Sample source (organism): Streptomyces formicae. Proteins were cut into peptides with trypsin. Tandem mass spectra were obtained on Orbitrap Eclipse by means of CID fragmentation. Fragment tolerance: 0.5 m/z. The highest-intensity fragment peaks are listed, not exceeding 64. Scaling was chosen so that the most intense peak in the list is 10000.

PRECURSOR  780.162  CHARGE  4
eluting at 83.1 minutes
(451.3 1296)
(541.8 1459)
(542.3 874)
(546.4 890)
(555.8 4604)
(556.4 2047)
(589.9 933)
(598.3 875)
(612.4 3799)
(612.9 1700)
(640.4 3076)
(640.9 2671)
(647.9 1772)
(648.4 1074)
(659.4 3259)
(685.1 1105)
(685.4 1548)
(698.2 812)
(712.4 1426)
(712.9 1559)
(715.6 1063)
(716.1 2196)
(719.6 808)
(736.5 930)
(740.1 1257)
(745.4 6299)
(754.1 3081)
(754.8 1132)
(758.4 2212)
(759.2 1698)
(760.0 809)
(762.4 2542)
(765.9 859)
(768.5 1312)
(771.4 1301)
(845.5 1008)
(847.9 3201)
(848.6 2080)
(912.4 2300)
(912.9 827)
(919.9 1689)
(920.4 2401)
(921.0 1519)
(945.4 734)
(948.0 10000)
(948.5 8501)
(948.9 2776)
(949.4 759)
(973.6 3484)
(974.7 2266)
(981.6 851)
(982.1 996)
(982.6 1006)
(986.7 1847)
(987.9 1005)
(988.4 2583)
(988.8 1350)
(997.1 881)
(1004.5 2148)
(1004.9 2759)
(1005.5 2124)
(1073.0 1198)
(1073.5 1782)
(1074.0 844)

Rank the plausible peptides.
[TMTpro]-QLLWQHIAEWNDTPETDK[TMTpro]ER
Posterior probability: 99%

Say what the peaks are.
546.4 (b2), 555.8 (b6^2), 612.4 (b7^2), 640.4 (y8^2), 659.4 (b3), 736.5 (y3), 845.5 (b4), 847.9 (y11^2), 912.4 (y12^2), 919.9 (b12^2), 945.4 (a5), 948.0 (y13^2), 973.6 (b5), 974.7 (b5 iso1), 1004.5 (y14^2), 1073.0 (y15^2)

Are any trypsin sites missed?
1 left uncut: after K18.

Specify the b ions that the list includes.
b2, b3, b4, b5, b6, b7 and b12.

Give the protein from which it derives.
DUF676 domain-containing protein (KY5_3666, A0A291QB45), residues 213 to 232.